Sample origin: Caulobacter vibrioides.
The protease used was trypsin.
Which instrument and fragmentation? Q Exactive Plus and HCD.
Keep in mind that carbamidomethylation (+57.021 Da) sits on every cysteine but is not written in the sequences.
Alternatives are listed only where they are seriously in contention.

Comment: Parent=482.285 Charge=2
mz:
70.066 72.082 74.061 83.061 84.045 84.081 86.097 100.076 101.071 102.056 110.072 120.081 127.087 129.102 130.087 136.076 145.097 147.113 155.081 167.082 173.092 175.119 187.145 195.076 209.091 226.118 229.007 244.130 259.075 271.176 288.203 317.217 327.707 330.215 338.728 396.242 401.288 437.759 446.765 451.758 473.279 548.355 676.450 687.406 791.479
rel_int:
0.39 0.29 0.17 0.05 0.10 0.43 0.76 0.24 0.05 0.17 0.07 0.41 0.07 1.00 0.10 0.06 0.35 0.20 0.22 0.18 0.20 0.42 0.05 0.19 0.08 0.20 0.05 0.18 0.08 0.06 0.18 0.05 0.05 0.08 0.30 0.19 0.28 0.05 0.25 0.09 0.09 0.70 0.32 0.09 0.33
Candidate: ATDKFIIR
Estimated probability: 99%
Molecular formula: C44H74N12O12
Cleavages seen: 7 of 7
Protein: Large ribosomal subunit protein uL2 (rplB, B8H4D7)
Taxon: Caulobacter vibrioides
Stretches of unproven order: none
Assignments: L/I immonium 86.097, y4 548.355, K-NH3 immonium 84.081, y1 175.119, F immonium 120.081, a2 145.097, y6 791.479, y5 676.450, y5^2 338.728, y3 401.288, y7^2 446.765, b2-H2O 155.081, b2 173.092, y6^2 396.242, y2 288.203, DK internal 244.130, T immonium 74.061, precursor-H2O^2 473.279, y5-NH3^2 330.215, y2-NH3 271.176, y7-H2O^2 437.759